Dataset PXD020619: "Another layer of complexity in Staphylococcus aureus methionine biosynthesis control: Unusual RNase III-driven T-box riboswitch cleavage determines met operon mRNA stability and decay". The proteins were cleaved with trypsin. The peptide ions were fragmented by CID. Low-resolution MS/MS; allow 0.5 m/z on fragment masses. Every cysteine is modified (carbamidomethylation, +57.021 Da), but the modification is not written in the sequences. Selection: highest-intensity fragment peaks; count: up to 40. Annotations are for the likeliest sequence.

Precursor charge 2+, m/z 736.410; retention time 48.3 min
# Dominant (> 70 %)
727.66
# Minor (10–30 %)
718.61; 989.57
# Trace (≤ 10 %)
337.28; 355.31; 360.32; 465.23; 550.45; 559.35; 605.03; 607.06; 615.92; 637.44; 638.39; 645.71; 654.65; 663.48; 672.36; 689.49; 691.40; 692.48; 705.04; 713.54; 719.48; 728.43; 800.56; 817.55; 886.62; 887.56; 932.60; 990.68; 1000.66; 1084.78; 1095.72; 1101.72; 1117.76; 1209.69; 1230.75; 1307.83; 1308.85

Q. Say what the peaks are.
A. 360.32 (y3) | 559.35 (y10++) | 615.92 (y11++) | 637.44 (b6-H2O) | 638.39 (b6-NH3) | 689.49 (y6) | 727.66 (prec-H2O++) | 800.56 (y7-NH3) | 817.55 (y7) | 932.60 (y8) | 989.57 (y9) | 990.68 (y9 13C) | 1117.76 (y10) | 1230.75 (y11) | 1307.83 (b12-H2O)

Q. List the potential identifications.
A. QLIKGDQSLENVK
Certainty: 99%

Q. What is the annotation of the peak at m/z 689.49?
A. The annotation at m/z 689.49 is y6, which stands for the last 6 residues (SLENVK), charge 1+.

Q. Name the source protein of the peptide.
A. Uncharacterized protein (NWMN_0585, A0A0H3KET4), residues 38 to 50.